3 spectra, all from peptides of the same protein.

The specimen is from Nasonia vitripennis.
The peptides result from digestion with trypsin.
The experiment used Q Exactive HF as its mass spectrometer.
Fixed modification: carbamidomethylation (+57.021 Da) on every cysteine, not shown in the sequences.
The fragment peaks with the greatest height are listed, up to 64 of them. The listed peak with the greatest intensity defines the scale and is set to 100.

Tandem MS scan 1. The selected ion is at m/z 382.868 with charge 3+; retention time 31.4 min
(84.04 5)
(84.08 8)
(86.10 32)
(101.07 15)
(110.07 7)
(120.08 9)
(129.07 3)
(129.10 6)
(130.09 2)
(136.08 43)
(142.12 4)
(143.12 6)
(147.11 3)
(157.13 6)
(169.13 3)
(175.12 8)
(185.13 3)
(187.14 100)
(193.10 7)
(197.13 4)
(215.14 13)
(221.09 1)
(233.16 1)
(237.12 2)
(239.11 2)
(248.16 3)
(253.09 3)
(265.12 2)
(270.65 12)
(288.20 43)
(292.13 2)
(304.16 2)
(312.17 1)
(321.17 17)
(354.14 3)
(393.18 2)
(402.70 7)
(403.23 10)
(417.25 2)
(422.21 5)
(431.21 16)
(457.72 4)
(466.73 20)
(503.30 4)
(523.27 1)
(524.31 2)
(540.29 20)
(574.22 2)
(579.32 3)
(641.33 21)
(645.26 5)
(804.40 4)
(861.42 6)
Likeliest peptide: TLAGYTHDLR
Reliability: 0.99
What each peak is: 86.10 -> imm(L/I), 101.07 -> internal-AG-CO, 110.07 -> imm(H), 129.07 -> internal-AG, 136.08 -> imm(Y), 157.13 -> internal-LA-CO, 175.12 -> y1+, 185.13 -> internal-LA, 187.14 -> a2+, 193.10 -> internal-GY-CO, 197.13 -> b2-H2O+, 215.14 -> b2+, 221.09 -> internal-GY, 237.12 -> internal-YT-CO, 239.11 -> internal-TH, 253.09 -> internal-HD, 265.12 -> internal-YT, 270.65 -> y4++, 288.20 -> y2+, 292.13 -> internal-AGY, 312.17 -> y5-H2O++, 321.17 -> y5++, 354.14 -> internal-THD, 393.18 -> internal-AGYT, 402.70 -> y6++, 403.23 -> y3+, 422.21 -> y7-H2O++, 431.21 -> y7++, 457.72 -> y8-H2O++, 466.73 -> y8++, 523.27 -> y9++, 540.29 -> y4+, 641.33 -> y5+, 804.40 -> y6+, 861.42 -> y7+

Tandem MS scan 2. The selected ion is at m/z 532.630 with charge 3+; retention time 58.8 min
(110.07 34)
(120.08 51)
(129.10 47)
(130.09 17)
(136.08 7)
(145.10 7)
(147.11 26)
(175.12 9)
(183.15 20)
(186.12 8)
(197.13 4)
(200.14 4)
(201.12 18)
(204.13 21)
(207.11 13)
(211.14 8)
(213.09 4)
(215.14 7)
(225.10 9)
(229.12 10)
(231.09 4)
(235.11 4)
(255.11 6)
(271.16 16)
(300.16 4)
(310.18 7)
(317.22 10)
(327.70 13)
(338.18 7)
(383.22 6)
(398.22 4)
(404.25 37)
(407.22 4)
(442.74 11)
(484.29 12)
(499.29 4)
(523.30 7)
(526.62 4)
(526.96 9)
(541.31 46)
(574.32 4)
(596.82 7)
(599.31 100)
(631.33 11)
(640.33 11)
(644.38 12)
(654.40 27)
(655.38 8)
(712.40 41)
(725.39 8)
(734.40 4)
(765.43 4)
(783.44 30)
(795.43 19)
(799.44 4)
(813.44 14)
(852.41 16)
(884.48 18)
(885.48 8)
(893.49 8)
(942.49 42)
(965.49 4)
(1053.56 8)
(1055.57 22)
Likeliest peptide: DRVLDLTELHSLGK
Reliability: 0.99
What each peak is: 110.07 -> imm(H), 129.10 -> y1-H2O+, 130.09 -> y1-NH3+, 147.11 -> y1+, 186.12 -> y2-H2O+, 197.13 -> internal-LT-H2O, 201.12 -> internal-SL, 204.13 -> y2+, 213.09 -> internal-TE-H2O, 215.14 -> internal-LT, 225.10 -> internal-HS, 229.12 -> internal-LD, 231.09 -> internal-TE, 255.11 -> b2-NH3+, 271.16 -> y5++, 300.16 -> b5++, 317.22 -> y3+, 327.70 -> y6++, 338.18 -> internal-LHS, 383.22 -> y7-H2O++, 398.22 -> b7-H2O++, 404.25 -> y4+, 407.22 -> b7++, 442.74 -> y8++, 484.29 -> b4+, 499.29 -> y9++, 523.30 -> y5-H2O+, 526.62 -> prec-H2O+++, 526.96 -> prec-NH3+++, 541.31 -> y5+, 596.82 -> b10++, 599.31 -> b5+, 631.33 -> b11-H2O++, 640.33 -> b11++, 654.40 -> y6+, 712.40 -> b6+, 725.39 -> b13++, 765.43 -> y7-H2O+, 783.44 -> y7+, 795.43 -> b7-H2O+, 813.44 -> b7+, 884.48 -> y8+, 942.49 -> b8+, 1055.57 -> b9+

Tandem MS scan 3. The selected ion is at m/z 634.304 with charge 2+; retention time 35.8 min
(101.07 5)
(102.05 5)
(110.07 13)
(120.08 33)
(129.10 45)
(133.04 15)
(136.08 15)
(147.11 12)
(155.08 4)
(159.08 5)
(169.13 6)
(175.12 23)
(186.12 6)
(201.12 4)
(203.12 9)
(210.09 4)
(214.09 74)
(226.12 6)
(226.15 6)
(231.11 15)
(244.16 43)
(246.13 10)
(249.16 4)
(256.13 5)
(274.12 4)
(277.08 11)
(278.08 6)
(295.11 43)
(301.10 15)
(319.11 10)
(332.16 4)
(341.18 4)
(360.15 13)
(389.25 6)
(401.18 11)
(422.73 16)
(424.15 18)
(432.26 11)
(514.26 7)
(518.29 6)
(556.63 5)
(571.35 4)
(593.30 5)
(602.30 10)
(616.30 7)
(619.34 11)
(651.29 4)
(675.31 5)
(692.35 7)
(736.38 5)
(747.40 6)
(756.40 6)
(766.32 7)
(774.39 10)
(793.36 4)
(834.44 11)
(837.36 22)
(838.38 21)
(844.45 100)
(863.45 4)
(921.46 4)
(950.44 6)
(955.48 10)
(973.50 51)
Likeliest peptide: FM(ox)EPQTETIR
Reliability: 0.99
What each peak is: 101.07 -> imm(Q), 102.05 -> imm(E), 120.08 -> imm(F), 175.12 -> y1+, 231.11 -> b2-CH4SO+, 295.11 -> b2+, 360.15 -> b3-CH4SO+, 389.25 -> y3+, 422.73 -> y7++, 424.15 -> b3+, 518.29 -> y4+, 602.30 -> prec-CH4SO++, 619.34 -> y5+, 747.40 -> y6+, 844.45 -> y7+, 955.48 -> y8-H2O+, 973.50 -> y8+

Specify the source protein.
Ferritin (100122197, A0A7M7R1Q0).

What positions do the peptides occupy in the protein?
DRVLDLTELHSLGK (132-145), FMEPQTETIR (180-189), TLAGYTHDLR (190-199).

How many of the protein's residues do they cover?
They cover 15% of the protein, 34 of its 221 residues.